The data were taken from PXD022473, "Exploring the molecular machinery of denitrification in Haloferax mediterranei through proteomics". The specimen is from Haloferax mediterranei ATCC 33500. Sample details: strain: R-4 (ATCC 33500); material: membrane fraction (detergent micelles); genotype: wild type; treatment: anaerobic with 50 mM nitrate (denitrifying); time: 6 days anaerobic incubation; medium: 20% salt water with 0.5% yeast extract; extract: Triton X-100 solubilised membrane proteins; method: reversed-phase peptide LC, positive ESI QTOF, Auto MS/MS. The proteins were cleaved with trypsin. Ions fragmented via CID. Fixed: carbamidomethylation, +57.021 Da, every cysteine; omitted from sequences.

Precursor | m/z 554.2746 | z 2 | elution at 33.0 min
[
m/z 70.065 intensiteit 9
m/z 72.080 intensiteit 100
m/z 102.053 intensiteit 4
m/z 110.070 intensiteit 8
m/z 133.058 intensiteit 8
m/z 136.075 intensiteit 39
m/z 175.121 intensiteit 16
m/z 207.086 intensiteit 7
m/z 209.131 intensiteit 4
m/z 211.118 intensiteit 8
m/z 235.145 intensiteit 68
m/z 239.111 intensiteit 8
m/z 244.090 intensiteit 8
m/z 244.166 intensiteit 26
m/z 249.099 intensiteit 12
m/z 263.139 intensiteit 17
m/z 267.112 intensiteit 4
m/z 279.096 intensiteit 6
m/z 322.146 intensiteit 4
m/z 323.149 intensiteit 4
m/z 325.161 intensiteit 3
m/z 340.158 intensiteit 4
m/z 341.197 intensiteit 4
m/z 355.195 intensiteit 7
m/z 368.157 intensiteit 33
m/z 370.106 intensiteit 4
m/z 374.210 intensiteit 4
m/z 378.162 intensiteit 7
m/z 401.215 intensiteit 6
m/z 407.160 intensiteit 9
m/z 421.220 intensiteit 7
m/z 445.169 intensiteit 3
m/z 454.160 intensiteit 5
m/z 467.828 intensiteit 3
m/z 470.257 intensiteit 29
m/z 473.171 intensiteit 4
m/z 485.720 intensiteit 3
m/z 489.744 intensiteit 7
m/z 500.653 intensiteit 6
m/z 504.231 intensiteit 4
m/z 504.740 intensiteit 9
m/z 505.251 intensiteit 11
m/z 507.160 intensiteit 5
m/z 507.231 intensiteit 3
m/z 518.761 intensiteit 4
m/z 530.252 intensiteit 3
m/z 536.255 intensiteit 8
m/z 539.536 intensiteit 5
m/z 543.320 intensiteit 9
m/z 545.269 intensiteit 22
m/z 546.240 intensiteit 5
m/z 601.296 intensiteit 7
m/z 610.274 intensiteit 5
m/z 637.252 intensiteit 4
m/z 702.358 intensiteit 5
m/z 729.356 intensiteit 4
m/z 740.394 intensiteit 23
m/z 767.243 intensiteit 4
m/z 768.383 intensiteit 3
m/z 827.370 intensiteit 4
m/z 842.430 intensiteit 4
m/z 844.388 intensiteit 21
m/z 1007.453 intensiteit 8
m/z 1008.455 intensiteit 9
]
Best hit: [Acetyl]-SHTPELPER (firm, 98%)
Modifications: acetylation on the N-terminus | Formula: C47H74N14O17 | Monoisotopic mass: 1106.5356 Da | Mass error: -0.9 ppm | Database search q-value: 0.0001 | Protein match: Small CPxCG-related zinc finger protein (BM92_06010, A0A059TL27) | Organism: Haloferax mediterranei | Neutral mass: 1106.535 Da | Residues whose order the peaks leave open: S1-H2, P4-L6, P7-E8
Fragment matches:
mz,ion
70.065,imm. P
110.070,imm. H
175.121,y1
239.111,a2
249.099,b2-H2O
267.112,b2
340.158,a3
368.157,b3
401.215,y3
421.220,y7^2
545.269,prec-H2O^2
740.394,y6